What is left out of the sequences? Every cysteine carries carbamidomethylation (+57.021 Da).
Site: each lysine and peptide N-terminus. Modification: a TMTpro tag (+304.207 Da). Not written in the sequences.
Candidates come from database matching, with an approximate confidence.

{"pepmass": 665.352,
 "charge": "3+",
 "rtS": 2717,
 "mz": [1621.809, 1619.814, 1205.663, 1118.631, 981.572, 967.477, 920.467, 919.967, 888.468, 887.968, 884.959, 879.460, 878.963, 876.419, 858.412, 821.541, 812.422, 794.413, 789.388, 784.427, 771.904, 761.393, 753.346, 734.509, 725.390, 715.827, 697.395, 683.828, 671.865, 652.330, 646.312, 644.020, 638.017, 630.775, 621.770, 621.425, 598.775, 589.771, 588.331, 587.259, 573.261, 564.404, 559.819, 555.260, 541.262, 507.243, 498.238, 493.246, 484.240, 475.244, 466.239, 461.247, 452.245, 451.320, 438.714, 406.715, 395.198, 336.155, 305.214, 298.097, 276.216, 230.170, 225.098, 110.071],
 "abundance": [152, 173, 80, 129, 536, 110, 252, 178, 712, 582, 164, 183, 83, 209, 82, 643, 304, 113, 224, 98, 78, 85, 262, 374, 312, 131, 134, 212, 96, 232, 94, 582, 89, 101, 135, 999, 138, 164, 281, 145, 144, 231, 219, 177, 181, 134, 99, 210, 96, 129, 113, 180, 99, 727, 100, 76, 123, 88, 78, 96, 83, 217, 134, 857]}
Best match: M[Oxidation]AEHSHCSLGIK (prob. 99%)
Mods: oxidation on M1
Molecular formula: C72[13C]14H142N20[15N]4O25S2
Source protein: Acyl-coenzyme A synthetase ACSM2, mitochondrial (Acsm2, Q8K0L3)
Fragment matches:
- 451.32: y1+
- 564.40: y2+
- 621.43: y3+
- 734.51: y4+
- 821.54: y5+
- 981.57: y6+
- 1118.63: y7+
- 559.82: y7++
- 1205.66: y8+
- 671.87: y9++
- 771.90: y11++
- 452.25: b1+
- 652.33: b3+
- 789.39: b4+
- 395.20: b4++
- 876.42: b5+
- 438.71: b5++
- 507.24: b6++
- 587.26: b7++
- 630.78: b8++
- 715.83: b10++
- 588.33: b3-CH4SO+
- 725.39: b4-CH4SO+
- 812.42: b5-CH4SO+
- 858.41: b5-H2O+
- 498.24: b6-H2O++
- 621.77: b8-H2O++
- 761.39: a4+
- 644.02: precursor-CH4SO+++
- 225.10: int HS
- 298.10: int HC
- 110.07: imm(H)
- 305.21: cleaved tag

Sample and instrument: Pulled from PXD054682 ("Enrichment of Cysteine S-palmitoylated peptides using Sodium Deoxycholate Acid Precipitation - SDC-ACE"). Species listed for the study: Acyrthosiphon pisum and Mus musculus. Sample details: material: tissue membrane protein fraction (pooled TMT mix of six tissues); tmt channels: kidney, heart, brain, liver, brown adipose tissue, white adipose tissue (2 replicates each), tissue mixture; extract: SDC-ACE enriched de-palmitoylated peptides; method: TMTpro labelling, high pH RP fractionation, Orbitrap Exploris 480, HCD; fraction: high pH fraction 05. Protein cleavage by trypsin. Fragmented using HCD.